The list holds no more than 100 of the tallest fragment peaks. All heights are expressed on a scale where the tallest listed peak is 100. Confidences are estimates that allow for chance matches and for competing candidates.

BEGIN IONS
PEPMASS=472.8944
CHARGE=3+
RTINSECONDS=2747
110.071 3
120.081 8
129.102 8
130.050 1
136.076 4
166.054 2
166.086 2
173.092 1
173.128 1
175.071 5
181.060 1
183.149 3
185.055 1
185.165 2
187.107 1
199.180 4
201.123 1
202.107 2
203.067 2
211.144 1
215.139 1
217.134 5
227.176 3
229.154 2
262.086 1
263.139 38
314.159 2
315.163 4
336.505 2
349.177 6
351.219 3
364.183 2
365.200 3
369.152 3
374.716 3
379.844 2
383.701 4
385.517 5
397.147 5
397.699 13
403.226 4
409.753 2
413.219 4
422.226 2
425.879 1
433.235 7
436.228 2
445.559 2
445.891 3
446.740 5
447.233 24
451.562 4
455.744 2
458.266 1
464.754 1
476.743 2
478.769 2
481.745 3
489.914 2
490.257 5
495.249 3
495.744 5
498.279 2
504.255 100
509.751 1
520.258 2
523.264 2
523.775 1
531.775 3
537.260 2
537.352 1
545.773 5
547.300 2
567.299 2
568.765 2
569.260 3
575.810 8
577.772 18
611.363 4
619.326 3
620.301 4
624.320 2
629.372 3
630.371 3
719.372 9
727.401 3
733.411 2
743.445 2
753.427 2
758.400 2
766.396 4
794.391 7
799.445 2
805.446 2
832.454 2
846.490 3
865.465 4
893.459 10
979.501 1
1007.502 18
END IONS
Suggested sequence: DSGHIRGAVNM[Oxidation]PF
How sure: 0.99
Modifications: oxidation on M11
Chemical formula: C60H93N19O19S
Calculated monoisotopic mass: 1415.6616 Da
Precursor mass error: -0.1 ppm
Bonds covered: 7 of 12
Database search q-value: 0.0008
Ion assignments:
ion	m/z
y1 +F	166.086
y2 +P	263.139
b2 +DS	203.067
b4 +GH	397.147
b8	794.391
b8^2+	397.699
b9 +V	893.459
b9^2+	447.233
b10 +N	1007.502
b10^2+	504.255
b11^2+ +M[Oxidation]	577.772
b2-H2O	185.055
b10-H2O^2+	495.249
b10-NH3^2+	495.744
b11-H2O^2+	568.765
b11-NH3^2+	569.260
a2	175.071
a4	369.152
a8	766.396
a9	865.465
a10	979.501
prec-CH4SO^3+	451.562
internal NM[Oxidation]	262.086
H immonium	110.071
F immonium	120.081

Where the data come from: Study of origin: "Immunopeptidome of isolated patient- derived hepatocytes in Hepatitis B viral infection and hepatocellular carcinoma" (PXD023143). The sample analysed here came from Homo sapiens. No enzymatic digestion preceded the measurement of these peptides. Precursors were fragmented using HCD; instrument: Orbitrap Fusion Lumos.